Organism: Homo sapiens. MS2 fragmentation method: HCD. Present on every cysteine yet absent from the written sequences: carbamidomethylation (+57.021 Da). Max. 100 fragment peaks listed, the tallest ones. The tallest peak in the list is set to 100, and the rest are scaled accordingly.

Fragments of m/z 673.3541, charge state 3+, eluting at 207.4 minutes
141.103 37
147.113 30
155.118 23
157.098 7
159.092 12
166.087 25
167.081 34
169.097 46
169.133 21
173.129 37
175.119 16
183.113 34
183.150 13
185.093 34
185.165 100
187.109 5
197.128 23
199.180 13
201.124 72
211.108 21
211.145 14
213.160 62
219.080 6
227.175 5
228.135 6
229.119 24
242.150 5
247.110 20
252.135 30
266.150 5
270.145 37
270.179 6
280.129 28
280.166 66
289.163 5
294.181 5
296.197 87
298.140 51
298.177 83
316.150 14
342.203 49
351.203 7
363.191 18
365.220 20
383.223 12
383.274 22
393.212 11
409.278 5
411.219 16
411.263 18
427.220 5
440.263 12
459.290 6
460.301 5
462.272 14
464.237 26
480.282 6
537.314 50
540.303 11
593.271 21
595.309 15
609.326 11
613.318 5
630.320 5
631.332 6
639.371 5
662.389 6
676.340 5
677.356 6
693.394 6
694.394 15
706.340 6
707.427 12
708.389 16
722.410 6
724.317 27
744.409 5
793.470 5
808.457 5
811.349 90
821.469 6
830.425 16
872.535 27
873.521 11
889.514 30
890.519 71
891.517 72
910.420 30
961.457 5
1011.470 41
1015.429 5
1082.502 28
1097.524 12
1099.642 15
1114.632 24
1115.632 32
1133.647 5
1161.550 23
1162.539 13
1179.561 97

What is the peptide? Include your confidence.
Q[+0.9840]VSIPSLLPATVSMETSEK
Assignment confidence: almost certain

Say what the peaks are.
y(11) at 1179.561; y(7) at 811.349; SIP internal at 298.177; a(2) at 201.124; SIP-H2O internal at 280.166; b(3)-H2O at 298.140; y(9) at 1011.470; PAT internal at 270.145; PAT-H2O internal at 252.135; y(8) at 910.420; y(1) at 147.113; y(10) at 1082.502; y(6) at 724.317; y(4) at 464.237; b(2) at 229.119; y(11)-H2O at 1161.550; y(5) at 593.271; b(2)-H2O at 211.108; IPSL internal at 411.263; y(3) at 363.191; b(7)-H2O at 708.389; b(4)-H2O at 411.219; b(6)-H2O at 595.309; b(3) at 316.150; y(11)-NH3 at 1162.539; b(8)-H2O at 821.469; b(6) at 613.318